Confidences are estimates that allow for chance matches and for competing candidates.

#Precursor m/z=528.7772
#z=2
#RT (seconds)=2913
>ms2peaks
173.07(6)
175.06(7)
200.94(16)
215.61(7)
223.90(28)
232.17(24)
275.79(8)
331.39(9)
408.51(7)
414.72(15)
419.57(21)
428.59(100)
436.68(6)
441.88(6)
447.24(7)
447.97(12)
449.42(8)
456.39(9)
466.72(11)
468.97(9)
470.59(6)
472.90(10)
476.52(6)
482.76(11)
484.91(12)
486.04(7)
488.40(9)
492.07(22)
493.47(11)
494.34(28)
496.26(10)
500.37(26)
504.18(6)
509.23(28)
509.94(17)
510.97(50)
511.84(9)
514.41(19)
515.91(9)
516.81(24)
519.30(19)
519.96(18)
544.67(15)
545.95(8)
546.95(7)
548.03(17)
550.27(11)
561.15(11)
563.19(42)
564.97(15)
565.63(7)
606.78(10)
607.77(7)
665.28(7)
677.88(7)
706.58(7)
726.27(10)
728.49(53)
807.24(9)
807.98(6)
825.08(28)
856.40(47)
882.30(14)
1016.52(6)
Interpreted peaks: 175.06: y1 | 232.17: y2 | 494.34: y4 | 564.97: y5 | 728.49: y6 | 856.40: y7 | 428.59: y7(2+) | 200.94: b2 | 492.07: b4 | 563.19: b5 | 726.27: b6 | 882.30: b8 | 807.24: b7-H2O | 173.07: a2 | 519.96: precursor-H2O(2+)
Ranking:
  SLQYAYVGR: 0.99
PTMs: none; Chemical formula: C48H73N13O14; Explained intensity: 41%; Backbone bonds with an ion: 7 of 8; Taxon: Desulfovibrio falkowii; Observed mass: 1055.540 Da

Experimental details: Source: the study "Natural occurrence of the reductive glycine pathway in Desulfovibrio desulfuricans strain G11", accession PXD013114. Taxonomy: Desulfovibrio falkowii. Sample details: strain: G11 (DSM 7057); material: cells; medium: heterotrophic (acetate/H2/CO2/sulphate); time: late exponential phase. The sample was digested using trypsin. Fragmentation: CID; instrument: LTQ Orbitrap. Fragments were measured at unit resolution, so match them within 0.5 m/z.